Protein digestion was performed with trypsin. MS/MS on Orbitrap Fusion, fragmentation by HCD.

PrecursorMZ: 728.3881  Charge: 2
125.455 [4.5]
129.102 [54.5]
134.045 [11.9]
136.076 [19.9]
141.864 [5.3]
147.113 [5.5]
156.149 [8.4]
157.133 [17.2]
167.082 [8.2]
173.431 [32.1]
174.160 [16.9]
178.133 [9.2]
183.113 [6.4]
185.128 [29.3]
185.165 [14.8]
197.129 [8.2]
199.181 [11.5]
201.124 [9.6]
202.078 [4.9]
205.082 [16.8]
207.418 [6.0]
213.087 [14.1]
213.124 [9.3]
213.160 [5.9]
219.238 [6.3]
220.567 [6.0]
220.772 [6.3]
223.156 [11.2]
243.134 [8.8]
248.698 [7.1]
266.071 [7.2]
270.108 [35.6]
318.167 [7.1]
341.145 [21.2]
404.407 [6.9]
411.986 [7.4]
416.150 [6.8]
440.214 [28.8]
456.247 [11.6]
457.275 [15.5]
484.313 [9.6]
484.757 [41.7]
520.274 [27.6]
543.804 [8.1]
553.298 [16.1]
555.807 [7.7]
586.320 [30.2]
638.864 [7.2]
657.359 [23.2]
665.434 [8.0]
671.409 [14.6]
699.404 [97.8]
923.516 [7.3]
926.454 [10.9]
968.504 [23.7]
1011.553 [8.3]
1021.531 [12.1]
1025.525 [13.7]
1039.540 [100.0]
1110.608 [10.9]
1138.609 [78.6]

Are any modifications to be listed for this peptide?
No, there is none to report.

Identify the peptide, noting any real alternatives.
#1 SGAKLEIPDGAVIAD | very strong

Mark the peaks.
y1+ at 134.045 | int(IA-CO) at 157.133 | int(IA) at 185.128 | int(VI-CO) at 185.165 | y2+ at 205.082 | int(PD) at 213.087 | int(VI) at 213.160 | int(LE) at 243.134 | int(PDG) at 270.108 | y3+ at 318.167 | int(PDGA) at 341.145 | int(PDGAV) at 440.214 | b9++ at 456.247 | b5+ at 457.275 | int(KLEI) at 484.313 | b10++ at 484.757 | b11++ at 520.274 | int(PDGAVI) at 553.298 | b6+ at 586.320 | a7+ at 671.409 | b7+ at 699.404 | b10+ at 968.504 | a11+ at 1011.553 | b11-H2O+ at 1021.531 | b11+ at 1039.540 | a12+ at 1110.608 | b12+ at 1138.609